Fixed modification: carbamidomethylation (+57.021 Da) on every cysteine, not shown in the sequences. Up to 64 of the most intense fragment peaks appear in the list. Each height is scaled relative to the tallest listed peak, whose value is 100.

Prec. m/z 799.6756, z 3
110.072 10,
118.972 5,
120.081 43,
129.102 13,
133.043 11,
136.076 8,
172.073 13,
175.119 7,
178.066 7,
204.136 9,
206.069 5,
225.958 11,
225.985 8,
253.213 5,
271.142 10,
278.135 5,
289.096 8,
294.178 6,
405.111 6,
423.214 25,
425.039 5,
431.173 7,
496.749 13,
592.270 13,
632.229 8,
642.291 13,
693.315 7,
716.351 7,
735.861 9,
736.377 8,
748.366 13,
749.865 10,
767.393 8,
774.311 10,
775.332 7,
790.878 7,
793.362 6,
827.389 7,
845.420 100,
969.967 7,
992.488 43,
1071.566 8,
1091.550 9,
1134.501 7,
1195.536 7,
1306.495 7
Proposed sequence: GNVCEDVDECQVFPGVCIN[Deamidated]GK (fairly confident, 95%)
Elemental formula: C98H153N27O37S3
Mass error: -1.4 ppm
Bond coverage: 10 of 20
Measured neutral mass: 2396.005 Da
Order not fixed by the main ion series: G1-N2, E5-V7, D8-Q11, G15-V16, C17-N19, G20-K21
Fragment ions:
120.081	immonium F
129.102	y(1)-H2O
133.043	immonium C(cam)
172.073	b(2)
204.136	y(2)
271.142	b(3)
289.096	int(CQ)
405.111	int(CED)
423.214	y(8)²⁺
431.173	b(4)
496.749	y(9)²⁺
592.270	y(5)
642.291	int(PGVCIN[Deamidated])
748.366	y(7)
774.311	b(7)
845.420	y(8)
992.488	y(9)
1091.550	y(10)

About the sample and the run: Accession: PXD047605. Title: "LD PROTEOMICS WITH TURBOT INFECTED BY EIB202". The analysed material came from Scophthalmus maximus. Conditions of this sample: material: liver lipid droplets; time: 48 hours post-injection; treatment: PBS injection (control). The enzyme used for digestion was trypsin. Note that the data were acquired on Q Exactive HF with HCD fragmentation.